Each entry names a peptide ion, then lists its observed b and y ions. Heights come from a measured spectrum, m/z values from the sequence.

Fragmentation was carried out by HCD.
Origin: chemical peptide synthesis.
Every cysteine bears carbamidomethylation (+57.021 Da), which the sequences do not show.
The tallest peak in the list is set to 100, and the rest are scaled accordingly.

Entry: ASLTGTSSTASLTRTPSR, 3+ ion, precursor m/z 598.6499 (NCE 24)
> 159.076; 4 (b2)
> 272.160; 3 (b3)
> 373.208; 11 (b4)
> 430.230; 2 (b5)
> 494.780; 1 (y9^2+)
> 545.304; 3 (y10^2+)
> 588.820; 10 (y11^2+)
> 632.336; 21 (y12^2+)
> 682.860; 21 (y13^2+)
> 711.371; 96 (y14^2+)
> 761.895; 100 (y15^2+)
> 818.437; 15 (y16^2+)
> 861.953; 3 (y17^2+)

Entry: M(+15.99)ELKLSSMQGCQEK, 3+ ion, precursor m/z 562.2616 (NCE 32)
> 147.113; 52 (y1)
> 276.155; 7 (y2)
> 277.085; 12 (b2)
> 375.166; 4 (y6^2+)
> 390.169; 8 (b3)
> 403.210; 6 (b7^2+)
> 404.214; 10 (y3)
> 440.686; 4 (y7^2+)
> 564.245; 22 (y4)
> 621.266; 100 (y5)
> 631.348; 5 (b5)
> 648.308; 7 (y11^2+)
> 704.850; 6 (y12^2+)
> 749.325; 41 (y6)
> 805.412; 20 (b7)
> 880.365; 8 (y7)
> 936.453; 6 (b8)
> 1054.429; 8 (y9)
> 1167.513; 6 (y10)

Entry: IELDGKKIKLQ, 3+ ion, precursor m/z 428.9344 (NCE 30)
> 147.076; 32 (y1)
> 243.134; 26 (b2)
> 260.160; 15 (y2)
> 315.221; 2 (y5^2+)
> 379.268; 1 (y6^2+)
> 388.255; 9 (y3)
> 407.779; 33 (y7^2+)
> 465.293; 23 (y8^2+)
> 501.340; 11 (y4)
> 513.321; 14 (b9^2+)
> 521.835; 69 (y9^2+)
> 586.356; 100 (y10^2+)
> 629.434; 15 (y5)
> 757.529; 1 (y6)
> 784.456; 4 (b7)
> 814.551; 6 (y7)
> 929.578; 7 (y8)
> 1025.635; 4 (b9)

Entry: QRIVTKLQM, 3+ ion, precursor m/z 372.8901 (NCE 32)
> 150.058; 70 (y1)
> 278.117; 12 (y2)
> 285.167; 100 (b2)
> 398.251; 76 (b3)
> 497.319; 24 (b4)
> 598.367; 39 (b5)
> 620.344; 23 (y5)

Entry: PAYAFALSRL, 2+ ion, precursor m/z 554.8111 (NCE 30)
> 169.097; 91 (b2)
> 288.203; 3 (y2)
> 332.160; 55 (b3)
> 375.235; 9 (y3)
> 403.198; 29 (b4)
> 488.319; 19 (y4)
> 489.264; 5 (b9^2+)
> 550.266; 7 (b5)
> 559.356; 44 (y5)
> 621.303; 5 (b6)
> 706.425; 78 (y6)
> 777.462; 72 (y7)
> 940.525; 100 (y8)
> 1011.562; 51 (y9)

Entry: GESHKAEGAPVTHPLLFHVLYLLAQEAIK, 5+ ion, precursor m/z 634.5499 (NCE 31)
> 147.113; 20 (y1)
> 187.071; 16 (b2)
> 260.197; 12 (y2)
> 331.234; 13 (y3)
> 370.172; 8 (b7^2+)
> 434.201; 13 (b9^2+)
> 434.546; 5 (b13^3+)
> 460.277; 13 (y4)
> 482.728; 9 (b10^2+)
> 504.592; 9 (b15^3+)
> 532.262; 7 (b11^2+)
> 539.257; 9 (b5)
> 542.286; 23 (b16^3+)
> 582.786; 12 (b12^2+)
> 588.335; 21 (y5)
> 591.309; 23 (b17^3+)
> 636.995; 100 (b18^3+)
> 651.315; 27 (b13^2+)
> 659.372; 88 (y6)
> 670.018; 40 (b19^3+)
> 707.713; 31 (b20^3+)
> 739.337; 7 (b7)
> 756.384; 17 (b15^2+)
> 762.067; 29 (b21^3+)
> 768.116; 5 (y20^3+)
> 772.456; 81 (y7)
> 799.762; 9 (b22^3+)
> 812.926; 52 (b16^2+)
> 867.396; 17 (b9)
> 885.540; 57 (y8)
> 886.460; 92 (b17^2+)
> 934.556; 11 (y16^2+)
> 954.989; 13 (b18^2+)
> 1004.524; 5 (b19^2+)
> 1048.604; 63 (y9)
> 1161.688; 25 (y10)
> 1164.564; 5 (b12)
> 1260.756; 5 (y11)
> 1397.815; 4 (y12)

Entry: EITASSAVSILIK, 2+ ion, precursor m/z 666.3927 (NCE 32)
> 147.113; 41 (y1)
> 243.134; 28 (b2)
> 260.197; 31 (y2)
> 344.182; 8 (b3)
> 373.281; 24 (y3)
> 486.365; 8 (y4)
> 573.397; 25 (y5)
> 672.465; 28 (y6)
> 743.503; 31 (y7)
> 830.535; 62 (y8)
> 917.567; 100 (y9)
> 988.604; 53 (y10)
> 1089.651; 91 (y11)

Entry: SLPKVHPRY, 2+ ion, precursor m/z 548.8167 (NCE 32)
> 182.081; 25 (y1)
> 201.123; 6 (b2)
> 400.232; 7 (y6^2+)
> 435.235; 13 (y3)
> 448.759; 100 (y7^2+)
> 505.301; 3 (y8^2+)
> 525.340; 2 (b5)
> 572.294; 21 (y4)
> 662.398; 2 (b6)
> 671.362; 27 (y5)
> 799.457; 9 (y6)
> 896.510; 41 (y7)

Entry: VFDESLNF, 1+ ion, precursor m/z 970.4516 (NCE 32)
> 166.086; 5 (y1)
> 247.144; 47 (b2)
> 280.129; 39 (y2)
> 362.171; 100 (b3)
> 393.213; 5 (y3)
> 480.245; 3 (y4)
> 491.214; 22 (b4)
> 578.246; 17 (b5)
> 691.330; 5 (b6)
> 805.373; 2 (b7)

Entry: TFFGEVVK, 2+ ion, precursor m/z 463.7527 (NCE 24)
> 147.113; 6 (y1)
> 246.181; 2 (y2)
> 249.123; 28 (b2)
> 339.695; 2 (y6^2+)
> 396.192; 1 (b3)
> 413.229; 4 (y7^2+)
> 531.314; 13 (y5)
> 678.382; 100 (y6)
> 825.451; 5 (y7)